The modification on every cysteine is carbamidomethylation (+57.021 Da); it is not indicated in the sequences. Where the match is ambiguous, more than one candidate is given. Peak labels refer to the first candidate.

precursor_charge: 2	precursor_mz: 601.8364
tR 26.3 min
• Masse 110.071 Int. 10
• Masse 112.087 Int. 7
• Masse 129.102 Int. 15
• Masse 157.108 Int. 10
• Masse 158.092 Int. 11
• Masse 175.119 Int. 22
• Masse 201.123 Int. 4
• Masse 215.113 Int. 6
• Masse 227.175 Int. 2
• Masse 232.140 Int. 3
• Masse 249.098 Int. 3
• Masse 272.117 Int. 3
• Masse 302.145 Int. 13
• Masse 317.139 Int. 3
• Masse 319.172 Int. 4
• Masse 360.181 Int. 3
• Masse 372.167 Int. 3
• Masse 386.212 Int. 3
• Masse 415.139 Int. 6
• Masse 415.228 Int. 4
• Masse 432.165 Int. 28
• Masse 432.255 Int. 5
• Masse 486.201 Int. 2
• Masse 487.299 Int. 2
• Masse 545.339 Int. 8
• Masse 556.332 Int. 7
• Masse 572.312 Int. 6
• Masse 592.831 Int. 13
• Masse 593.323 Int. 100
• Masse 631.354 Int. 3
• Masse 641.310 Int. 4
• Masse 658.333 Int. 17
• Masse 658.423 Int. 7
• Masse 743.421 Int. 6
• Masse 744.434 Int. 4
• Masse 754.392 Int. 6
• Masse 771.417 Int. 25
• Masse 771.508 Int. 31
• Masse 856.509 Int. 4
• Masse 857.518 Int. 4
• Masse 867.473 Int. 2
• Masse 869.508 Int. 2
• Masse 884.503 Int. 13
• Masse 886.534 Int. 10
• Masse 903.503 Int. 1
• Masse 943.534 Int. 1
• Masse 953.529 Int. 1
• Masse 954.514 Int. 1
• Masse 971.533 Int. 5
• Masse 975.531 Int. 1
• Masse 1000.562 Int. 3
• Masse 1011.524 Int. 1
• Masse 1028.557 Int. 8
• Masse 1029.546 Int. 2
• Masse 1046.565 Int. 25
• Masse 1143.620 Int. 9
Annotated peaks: immonium R-NH3 (112.087), y1-H2O (157.108), y1-NH3 (158.092), y1 (175.119), internal IS (201.123), y2-NH3 (215.113), internal II (227.175), y2 (232.140), y3-NH3 (302.145), b2 (317.139), y3 (319.172), b6^2+ (386.212), b3-NH3 (415.139), y4-NH3 (415.228), b3 (432.165), y4 (432.255), y5 (545.339), precursor-H2O^2+ (592.831), precursor-NH3^2+ (593.323), b5-NH3 (641.310), b5 (658.333), y6 (658.423), a6 (743.421), b6-NH3 (754.392), b6 (771.417), y7 (771.508), a7 (856.509), b7-NH3 (867.473), y8-NH3 (869.508), b7 (884.503), y8 (886.534), a8 (943.534), b8-H2O (953.529), b8-NH3 (954.514), b8 (971.533), a9 (1000.562), b9-NH3 (1011.524), b9 (1028.557), y9-NH3 (1029.546), y9 (1046.565)
Top candidate: RCDIIIISGR
Confidence: 99%
PTMs: only the fixed ones
Chemical formula: C50H91N17O15S
Intensity explained: 85%
Cleavages seen: 9 of 9
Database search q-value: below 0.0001
Protein's organism: Homo sapiens
Measured neutral mass: 1201.658 Da
Residues whose order the peaks leave open: none

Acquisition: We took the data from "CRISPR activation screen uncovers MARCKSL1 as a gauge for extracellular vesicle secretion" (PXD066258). Taxon: Homo sapiens. Enzyme used for proteolysis: trypsin. Fragmentation | HCD.